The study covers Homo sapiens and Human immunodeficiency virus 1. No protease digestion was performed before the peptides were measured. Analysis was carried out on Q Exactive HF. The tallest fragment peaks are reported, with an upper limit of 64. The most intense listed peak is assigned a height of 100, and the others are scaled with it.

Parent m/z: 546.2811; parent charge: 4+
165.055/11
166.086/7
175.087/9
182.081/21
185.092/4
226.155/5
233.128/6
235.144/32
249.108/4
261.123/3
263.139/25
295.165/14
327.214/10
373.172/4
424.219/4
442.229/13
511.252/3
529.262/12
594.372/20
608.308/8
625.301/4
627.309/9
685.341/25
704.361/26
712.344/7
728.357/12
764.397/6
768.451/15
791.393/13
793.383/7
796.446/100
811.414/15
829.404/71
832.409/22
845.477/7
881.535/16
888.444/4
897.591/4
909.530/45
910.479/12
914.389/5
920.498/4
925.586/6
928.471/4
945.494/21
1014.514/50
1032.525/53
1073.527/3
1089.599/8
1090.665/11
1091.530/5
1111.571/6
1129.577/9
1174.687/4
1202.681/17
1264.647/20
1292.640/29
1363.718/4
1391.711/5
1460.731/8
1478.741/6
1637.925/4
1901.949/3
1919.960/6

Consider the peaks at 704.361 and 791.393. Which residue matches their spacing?
Between the peaks lies a gap of 87.032, matching serine (S), for which the residue mass is 87.032.

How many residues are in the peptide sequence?
18 residues long.

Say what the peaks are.
166.086: y1 | 263.139: y2 | 704.361: y6 | 791.393: y7 | 685.341: b5 | 832.409: b6 | 945.494: b7 | 1032.525: b8 | 1129.577: b9 | 1292.640: b10 | 1391.711: b11 | 1478.741: b12 | 1919.960: b16 | 928.471: b7-NH3 | 1014.514: b8-H2O | 1111.571: b9-H2O | 1460.731: b12-H2O | 1901.949: b16-H2O | 1264.647: a10 | 1363.718: a11 | 442.229: internal SPKE

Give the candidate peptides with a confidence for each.
RVEYHFLSPYVSPKESPF
Probability: 99%
Alternative assignments: none close

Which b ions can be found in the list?
b5, b6, b7, b8, b9, b10, b11, b12 and b16.

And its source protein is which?
Transferrin receptor protein 1 (TFRC, P02786, Homo sapiens), residues 680 to 697.